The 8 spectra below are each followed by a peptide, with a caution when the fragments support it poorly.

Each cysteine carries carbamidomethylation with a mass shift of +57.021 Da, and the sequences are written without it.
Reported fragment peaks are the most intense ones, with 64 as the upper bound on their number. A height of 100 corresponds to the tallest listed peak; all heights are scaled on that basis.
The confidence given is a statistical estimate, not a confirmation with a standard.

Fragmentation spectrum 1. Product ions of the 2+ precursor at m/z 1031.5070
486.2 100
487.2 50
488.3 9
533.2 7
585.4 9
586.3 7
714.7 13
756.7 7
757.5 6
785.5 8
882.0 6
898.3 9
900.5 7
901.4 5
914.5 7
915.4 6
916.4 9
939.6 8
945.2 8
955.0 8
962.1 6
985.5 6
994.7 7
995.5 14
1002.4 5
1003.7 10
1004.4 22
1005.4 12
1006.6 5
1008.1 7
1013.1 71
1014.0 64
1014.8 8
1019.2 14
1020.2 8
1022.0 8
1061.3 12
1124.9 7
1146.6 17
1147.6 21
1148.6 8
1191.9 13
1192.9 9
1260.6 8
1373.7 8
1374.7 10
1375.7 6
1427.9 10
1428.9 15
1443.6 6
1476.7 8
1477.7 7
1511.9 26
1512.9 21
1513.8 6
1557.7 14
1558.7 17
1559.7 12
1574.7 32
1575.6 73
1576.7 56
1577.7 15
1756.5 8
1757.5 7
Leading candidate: LAEELMN[Deamidated]LDMDEAVPLTR at M+1 [0.50] or LAEELMNLDMDEAVPLTR at M+2 [0.20]
Either deamidation, or the instrument picked a heavier isotope.
Assigned peaks for the leading candidate:
486.2 100 y4
487.2 50 n/a
488.3 9 n/a
533.2 7 n/a
585.4 9 y5
586.3 7 n/a
714.7 13 n/a
756.7 7 n/a
757.5 6 n/a
785.5 8 y7
882.0 6 n/a
898.3 9 b8-NH3
900.5 7 y8
901.4 5 n/a
914.5 7 n/a
915.4 6 n/a
916.4 9 n/a
939.6 8 n/a
945.2 8 n/a
955.0 8 n/a
962.1 6 n/a
985.5 6 n/a
994.7 7 n/a
995.5 14 n/a
1002.4 5 a9
1003.7 10 n/a
1004.4 22 n/a
1005.4 12 n/a
1006.6 5 n/a
1008.1 7 n/a
1013.1 71 n/a
1014.0 64 n/a
1014.8 8 n/a
1019.2 14 n/a
1020.2 8 n/a
1022.0 8 prec-H2O++
1061.3 12 n/a
1124.9 7 n/a
1146.6 17 y10
1147.6 21 n/a
1148.6 8 n/a
1191.9 13 n/a
1192.9 9 n/a
1260.6 8 n/a
1373.7 8 n/a
1374.7 10 y12
1375.7 6 y12 iso1
1427.9 10 n/a
1428.9 15 n/a
1443.6 6 n/a
1476.7 8 b13
1477.7 7 b13 iso1
1511.9 26 n/a
1512.9 21 n/a
1513.8 6 n/a
1557.7 14 b14-H2O
1558.7 17 b14-NH3
1559.7 12 b14-NH3 iso1
1574.7 32 n/a
1575.6 73 b14
1576.7 56 b14 iso1
1577.7 15 n/a
1756.5 8 n/a
1757.5 7 n/a

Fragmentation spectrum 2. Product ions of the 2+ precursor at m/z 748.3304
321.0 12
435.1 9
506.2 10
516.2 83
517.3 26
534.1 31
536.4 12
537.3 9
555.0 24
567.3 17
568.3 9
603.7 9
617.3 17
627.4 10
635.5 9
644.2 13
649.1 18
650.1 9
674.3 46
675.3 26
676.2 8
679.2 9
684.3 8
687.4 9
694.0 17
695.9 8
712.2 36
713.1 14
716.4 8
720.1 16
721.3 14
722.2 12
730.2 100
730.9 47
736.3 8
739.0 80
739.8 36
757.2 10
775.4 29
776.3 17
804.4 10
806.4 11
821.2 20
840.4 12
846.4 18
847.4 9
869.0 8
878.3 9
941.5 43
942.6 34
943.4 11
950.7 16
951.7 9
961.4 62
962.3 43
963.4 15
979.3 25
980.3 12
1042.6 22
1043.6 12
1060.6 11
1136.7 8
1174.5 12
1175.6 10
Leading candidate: CCNVDATGTPMLR at M+1 [0.99]
Chemical formula: C58H99N19O21S3
Assigned peaks:
321.0 12 b2
435.1 9 b3
506.2 10 a4
516.2 83 y4
517.3 26 y4 iso1
534.1 31 b4
536.4 12 n/a
537.3 9 n/a
555.0 24 n/a
567.3 17 n/a
568.3 9 n/a
603.7 9 n/a
617.3 17 y5
627.4 10 n/a
635.5 9 n/a
644.2 13 n/a
649.1 18 b5
650.1 9 b5 iso1
674.3 46 y6
675.3 26 y6 iso1
676.2 8 n/a
679.2 9 n/a
684.3 8 n/a
687.4 9 n/a
694.0 17 n/a
695.9 8 n/a
712.2 36 n/a
713.1 14 n/a
716.4 8 n/a
720.1 16 b6
721.3 14 n/a
722.2 12 n/a
730.2 100 n/a
730.9 47 n/a
736.3 8 n/a
739.0 80 prec-H2O++
739.8 36 n/a
757.2 10 n/a
775.4 29 y7
776.3 17 y7 iso1
804.4 10 n/a
806.4 11 n/a
821.2 20 b7
840.4 12 n/a
846.4 18 y8
847.4 9 y8 iso1
869.0 8 n/a
878.3 9 b8
941.5 43 n/a
942.6 34 n/a
943.4 11 n/a
950.7 16 n/a
951.7 9 n/a
961.4 62 y9
962.3 43 y9 iso1
963.4 15 n/a
979.3 25 b9
980.3 12 b9 iso1
1042.6 22 n/a
1043.6 12 n/a
1060.6 11 y10
1136.7 8 n/a
1174.5 12 y11
1175.6 10 y11 iso1

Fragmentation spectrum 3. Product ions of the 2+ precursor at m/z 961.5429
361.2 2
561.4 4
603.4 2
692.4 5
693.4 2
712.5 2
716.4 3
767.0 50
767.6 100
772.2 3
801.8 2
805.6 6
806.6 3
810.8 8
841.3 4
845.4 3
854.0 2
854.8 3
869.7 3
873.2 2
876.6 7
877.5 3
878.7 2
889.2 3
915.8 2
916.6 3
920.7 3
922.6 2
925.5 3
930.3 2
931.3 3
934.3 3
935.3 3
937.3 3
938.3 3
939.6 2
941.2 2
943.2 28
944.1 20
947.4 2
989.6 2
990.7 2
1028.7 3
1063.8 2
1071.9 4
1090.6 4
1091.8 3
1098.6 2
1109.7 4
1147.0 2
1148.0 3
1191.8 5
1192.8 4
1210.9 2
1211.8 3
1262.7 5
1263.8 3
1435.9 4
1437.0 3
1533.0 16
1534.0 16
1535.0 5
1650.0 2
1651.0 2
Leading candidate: ALGFPPQFFTVLFAIPR at M+1 [0.99]
Chemical formula: C97H141N21O20
Assigned peaks:
361.2 2 a4
561.4 4 n/a
603.4 2 y5
692.4 5 n/a
693.4 2 n/a
712.5 2 n/a
716.4 3 y6
767.0 50 y13++
767.6 100 n/a
772.2 3 n/a
801.8 2 n/a
805.6 6 n/a
806.6 3 n/a
810.8 8 n/a
841.3 4 n/a
845.4 3 n/a
854.0 2 n/a
854.8 3 n/a
869.7 3 n/a
873.2 2 n/a
876.6 7 n/a
877.5 3 n/a
878.7 2 n/a
889.2 3 n/a
915.8 2 n/a
916.6 3 n/a
920.7 3 n/a
922.6 2 n/a
925.5 3 n/a
930.3 2 n/a
931.3 3 n/a
934.3 3 n/a
935.3 3 n/a
937.3 3 n/a
938.3 3 n/a
939.6 2 n/a
941.2 2 n/a
943.2 28 n/a
944.1 20 n/a
947.4 2 n/a
989.6 2 n/a
990.7 2 n/a
1028.7 3 n/a
1063.8 2 y9
1071.9 4 n/a
1090.6 4 n/a
1091.8 3 n/a
1098.6 2 n/a
1109.7 4 n/a
1147.0 2 n/a
1148.0 3 n/a
1191.8 5 n/a
1192.8 4 n/a
1210.9 2 n/a
1211.8 3 n/a
1262.7 5 n/a
1263.8 3 n/a
1435.9 4 y12
1437.0 3 y12 iso1
1533.0 16 y13
1534.0 16 y13 iso1
1535.0 5 n/a
1650.0 2 b15
1651.0 2 b15 iso1

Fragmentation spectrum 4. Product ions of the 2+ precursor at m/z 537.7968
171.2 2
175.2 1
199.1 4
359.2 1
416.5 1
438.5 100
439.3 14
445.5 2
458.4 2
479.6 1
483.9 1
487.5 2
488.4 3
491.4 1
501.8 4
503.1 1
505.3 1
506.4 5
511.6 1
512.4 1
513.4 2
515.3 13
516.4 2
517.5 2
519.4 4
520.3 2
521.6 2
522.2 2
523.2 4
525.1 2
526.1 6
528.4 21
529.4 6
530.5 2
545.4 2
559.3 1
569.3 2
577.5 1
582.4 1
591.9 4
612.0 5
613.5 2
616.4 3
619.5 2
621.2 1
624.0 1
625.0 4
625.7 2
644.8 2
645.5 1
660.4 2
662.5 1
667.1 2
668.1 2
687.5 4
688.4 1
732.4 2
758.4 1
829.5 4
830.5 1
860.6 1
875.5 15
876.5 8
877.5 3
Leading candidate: MLAAAAEAVAR at M+1 [0.65]
Assigned peaks:
171.2 2 n/a
175.2 1 n/a
199.1 4 n/a
359.2 1 n/a
416.5 1 n/a
438.5 100 n/a
439.3 14 n/a
445.5 2 n/a
458.4 2 n/a
479.6 1 n/a
483.9 1 n/a
487.5 2 n/a
488.4 3 n/a
491.4 1 n/a
501.8 4 n/a
503.1 1 n/a
505.3 1 n/a
506.4 5 n/a
511.6 1 n/a
512.4 1 n/a
513.4 2 n/a
515.3 13 n/a
516.4 2 n/a
517.5 2 n/a
519.4 4 n/a
520.3 2 n/a
521.6 2 n/a
522.2 2 n/a
523.2 4 n/a
525.1 2 n/a
526.1 6 n/a
528.4 21 prec-H2O++
529.4 6 n/a
530.5 2 n/a
545.4 2 n/a
559.3 1 n/a
569.3 2 n/a
577.5 1 n/a
582.4 1 n/a
591.9 4 n/a
612.0 5 n/a
613.5 2 n/a
616.4 3 y6
619.5 2 n/a
621.2 1 n/a
624.0 1 n/a
625.0 4 n/a
625.7 2 n/a
644.8 2 n/a
645.5 1 n/a
660.4 2 n/a
662.5 1 n/a
667.1 2 n/a
668.1 2 n/a
687.5 4 y7
688.4 1 y7 iso1
732.4 2 n/a
758.4 1 n/a
829.5 4 y9
830.5 1 y9 iso1
860.6 1 n/a
875.5 15 n/a
876.5 8 n/a
877.5 3 n/a

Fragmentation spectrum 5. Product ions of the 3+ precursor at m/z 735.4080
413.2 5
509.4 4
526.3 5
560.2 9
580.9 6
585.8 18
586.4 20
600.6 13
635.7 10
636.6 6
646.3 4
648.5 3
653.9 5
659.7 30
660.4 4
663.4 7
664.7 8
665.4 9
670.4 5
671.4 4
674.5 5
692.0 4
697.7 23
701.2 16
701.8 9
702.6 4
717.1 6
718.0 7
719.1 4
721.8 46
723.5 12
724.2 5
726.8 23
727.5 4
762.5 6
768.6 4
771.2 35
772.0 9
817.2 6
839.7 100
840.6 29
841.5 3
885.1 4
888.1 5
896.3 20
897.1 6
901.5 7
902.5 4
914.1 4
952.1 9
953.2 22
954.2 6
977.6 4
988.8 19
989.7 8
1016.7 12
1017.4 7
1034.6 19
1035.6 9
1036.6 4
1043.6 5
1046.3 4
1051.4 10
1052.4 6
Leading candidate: LNANIHVIERPGGPQVIYGR at M+1 [0.90]
Chemical formula: C98H159N31O27
Assigned peaks:
413.2 5 b4
509.4 4 n/a
526.3 5 b5
560.2 9 y15+++ or b16-H2O+++
580.9 6 b10++
585.8 18 n/a
586.4 20 n/a
600.6 13 y11++
635.7 10 n/a
636.6 6 n/a
646.3 4 b6-NH3
648.5 3 n/a
653.9 5 n/a
659.7 30 y18+++
660.4 4 n/a
663.4 7 b6
664.7 8 n/a
665.4 9 n/a
670.4 5 n/a
671.4 4 n/a
674.5 5 n/a
692.0 4 n/a
697.7 23 y19+++
701.2 16 n/a
701.8 9 n/a
702.6 4 n/a
717.1 6 n/a
718.0 7 n/a
719.1 4 n/a
721.8 46 y13++
723.5 12 n/a
724.2 5 n/a
726.8 23 n/a
727.5 4 n/a
762.5 6 b7
768.6 4 n/a
771.2 35 y14++
772.0 9 n/a
817.2 6 n/a
839.7 100 y15++
840.6 29 n/a
841.5 3 n/a
885.1 4 n/a
888.1 5 n/a
896.3 20 y16++ or b17-H2O++
897.1 6 n/a
901.5 7 n/a
902.5 4 n/a
914.1 4 n/a
952.1 9 n/a
953.2 22 y17++
954.2 6 n/a
977.6 4 n/a
988.8 19 y18++
989.7 8 n/a
1016.7 12 n/a
1017.4 7 n/a
1034.6 19 n/a
1035.6 9 n/a
1036.6 4 n/a
1043.6 5 y10
1046.3 4 n/a
1051.4 10 n/a
1052.4 6 n/a

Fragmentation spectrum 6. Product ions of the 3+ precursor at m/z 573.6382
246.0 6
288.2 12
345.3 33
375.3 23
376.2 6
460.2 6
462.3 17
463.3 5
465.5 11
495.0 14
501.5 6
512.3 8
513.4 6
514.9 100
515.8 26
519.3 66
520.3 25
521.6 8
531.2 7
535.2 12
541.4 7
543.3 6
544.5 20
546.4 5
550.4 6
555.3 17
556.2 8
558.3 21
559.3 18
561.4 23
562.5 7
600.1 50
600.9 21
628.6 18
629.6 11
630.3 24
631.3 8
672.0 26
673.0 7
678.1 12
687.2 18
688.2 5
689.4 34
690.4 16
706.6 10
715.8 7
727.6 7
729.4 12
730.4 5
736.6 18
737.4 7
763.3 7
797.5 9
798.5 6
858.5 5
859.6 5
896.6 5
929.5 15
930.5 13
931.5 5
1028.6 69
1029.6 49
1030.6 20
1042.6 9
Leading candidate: GGMVDAVVEAVLGGSSLR at M+2 [0.99]
Chemical formula: C72H125N21O25S
Assigned peaks:
246.0 6 n/a
288.2 12 y2
345.3 33 b4 or y7++
375.3 23 y3
376.2 6 y3 iso1
460.2 6 b5
462.3 17 y4
463.3 5 y4 iso1
465.5 11 b10++
495.0 14 y10++
501.5 6 n/a
512.3 8 n/a
513.4 6 n/a
514.9 100 b11++
515.8 26 n/a
519.3 66 y5
520.3 25 y5 iso1
521.6 8 n/a
531.2 7 b6
535.2 12 n/a
541.4 7 n/a
543.3 6 n/a
544.5 20 y11++
546.4 5 n/a
550.4 6 n/a
555.3 17 n/a
556.2 8 n/a
558.3 21 y6-H2O
559.3 18 n/a
561.4 23 n/a
562.5 7 n/a
600.1 50 b13++
600.9 21 n/a
628.6 18 b14++
629.6 11 n/a
630.3 24 b7
631.3 8 b7 iso1
672.0 26 b15++
673.0 7 n/a
678.1 12 n/a
687.2 18 y14++
688.2 5 n/a
689.4 34 y7
690.4 16 y7 iso1
706.6 10 n/a
715.8 7 n/a
727.6 7 n/a
729.4 12 b8
730.4 5 b8 iso1
736.6 18 y15++
737.4 7 n/a
763.3 7 n/a
797.5 9 n/a
798.5 6 n/a
858.5 5 b9
859.6 5 n/a
896.6 5 n/a
929.5 15 b10
930.5 13 n/a
931.5 5 n/a
1028.6 69 b11
1029.6 49 b11 iso1
1030.6 20 n/a
1042.6 9 n/a

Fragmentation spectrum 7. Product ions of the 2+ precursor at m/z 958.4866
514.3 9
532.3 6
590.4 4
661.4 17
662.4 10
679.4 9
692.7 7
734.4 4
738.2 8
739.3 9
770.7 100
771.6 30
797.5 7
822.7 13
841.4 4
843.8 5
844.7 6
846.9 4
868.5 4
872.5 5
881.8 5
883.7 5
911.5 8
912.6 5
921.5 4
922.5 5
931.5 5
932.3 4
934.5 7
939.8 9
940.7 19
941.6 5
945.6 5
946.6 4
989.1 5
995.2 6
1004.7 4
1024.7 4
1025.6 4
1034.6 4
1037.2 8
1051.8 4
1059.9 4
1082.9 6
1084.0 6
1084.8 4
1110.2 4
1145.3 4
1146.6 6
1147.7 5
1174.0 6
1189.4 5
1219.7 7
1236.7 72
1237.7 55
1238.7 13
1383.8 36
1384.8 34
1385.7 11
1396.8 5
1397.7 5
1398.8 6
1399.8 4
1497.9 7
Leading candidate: ATVFIFPDLNTGNNTYK at M+1 [0.98]
Chemical formula: C88H131N21O27
Assigned peaks:
514.3 9 b5-H2O
532.3 6 b5
590.4 4 n/a
661.4 17 b6-H2O
662.4 10 n/a
679.4 9 b6
692.7 7 n/a
734.4 4 n/a
738.2 8 n/a
739.3 9 n/a
770.7 100 n/a
771.6 30 n/a
797.5 7 y7
822.7 13 y14++
841.4 4 n/a
843.8 5 n/a
844.7 6 n/a
846.9 4 n/a
868.5 4 n/a
872.5 5 n/a
881.8 5 n/a
883.7 5 n/a
911.5 8 y8
912.6 5 y8 iso1
921.5 4 n/a
922.5 5 n/a
931.5 5 n/a
932.3 4 n/a
934.5 7 n/a
939.8 9 n/a
940.7 19 n/a
941.6 5 n/a
945.6 5 n/a
946.6 4 n/a
989.1 5 n/a
995.2 6 n/a
1004.7 4 b9
1024.7 4 y9
1025.6 4 n/a
1034.6 4 n/a
1037.2 8 n/a
1051.8 4 n/a
1059.9 4 n/a
1082.9 6 n/a
1084.0 6 n/a
1084.8 4 n/a
1110.2 4 n/a
1145.3 4 n/a
1146.6 6 n/a
1147.7 5 n/a
1174.0 6 n/a
1189.4 5 n/a
1219.7 7 n/a
1236.7 72 y11
1237.7 55 y11 iso1
1238.7 13 n/a
1383.8 36 y12
1384.8 34 y12 iso1
1385.7 11 n/a
1396.8 5 n/a
1397.7 5 n/a
1398.8 6 n/a
1399.8 4 n/a
1497.9 7 n/a

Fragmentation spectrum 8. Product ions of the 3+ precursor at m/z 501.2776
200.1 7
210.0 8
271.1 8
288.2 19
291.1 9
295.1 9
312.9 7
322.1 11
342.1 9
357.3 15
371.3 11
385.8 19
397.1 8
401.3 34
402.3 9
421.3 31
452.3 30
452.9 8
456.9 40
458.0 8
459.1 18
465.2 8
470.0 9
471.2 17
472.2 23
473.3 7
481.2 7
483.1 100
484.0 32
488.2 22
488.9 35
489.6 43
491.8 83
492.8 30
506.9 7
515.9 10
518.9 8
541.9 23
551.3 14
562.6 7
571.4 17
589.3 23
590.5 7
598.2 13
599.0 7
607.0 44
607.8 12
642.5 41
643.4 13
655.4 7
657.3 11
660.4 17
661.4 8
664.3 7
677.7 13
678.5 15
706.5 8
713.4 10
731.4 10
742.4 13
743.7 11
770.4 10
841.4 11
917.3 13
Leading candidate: AGAAAEWLAATSLLR at M+1 [0.99]
Chemical formula: C67H109N19O20
Assigned peaks:
200.1 7 b3
210.0 8 n/a
271.1 8 b4
288.2 19 y2
291.1 9 n/a
295.1 9 n/a
312.9 7 n/a
322.1 11 n/a
342.1 9 b5
357.3 15 n/a
371.3 11 n/a
385.8 19 b8++
397.1 8 n/a
401.3 34 y3
402.3 9 y3 iso1
421.3 31 b9++
452.3 30 n/a
452.9 8 n/a
456.9 40 b10++
458.0 8 n/a
459.1 18 n/a
465.2 8 n/a
470.0 9 n/a
471.2 17 b6
472.2 23 n/a
473.3 7 n/a
481.2 7 n/a
483.1 100 n/a
484.0 32 n/a
488.2 22 y4
488.9 35 n/a
489.6 43 n/a
491.8 83 n/a
492.8 30 n/a
506.9 7 y9-H2O++
515.9 10 y9++
518.9 8 n/a
541.9 23 b12-H2O++
551.3 14 n/a
562.6 7 n/a
571.4 17 y10-H2O++ or y5-H2O
589.3 23 y5
590.5 7 y5 iso1
598.2 13 n/a
599.0 7 n/a
607.0 44 y11-H2O++ or b13++
607.8 12 n/a
642.5 41 n/a
643.4 13 n/a
655.4 7 n/a
657.3 11 b7
660.4 17 y6
661.4 8 y6 iso1
664.3 7 b14++
677.7 13 n/a
678.5 15 n/a
706.5 8 y14-H2O++
713.4 10 n/a
731.4 10 y7
742.4 13 n/a
743.7 11 n/a
770.4 10 b8
841.4 11 b9
917.3 13 n/a

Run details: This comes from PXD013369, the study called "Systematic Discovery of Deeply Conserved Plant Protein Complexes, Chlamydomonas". The sample was prepared from Chlamydomonas reinhardtii. Cleavage enzyme: trypsin. Fragment masses are of low resolution, good to about 0.5 m/z.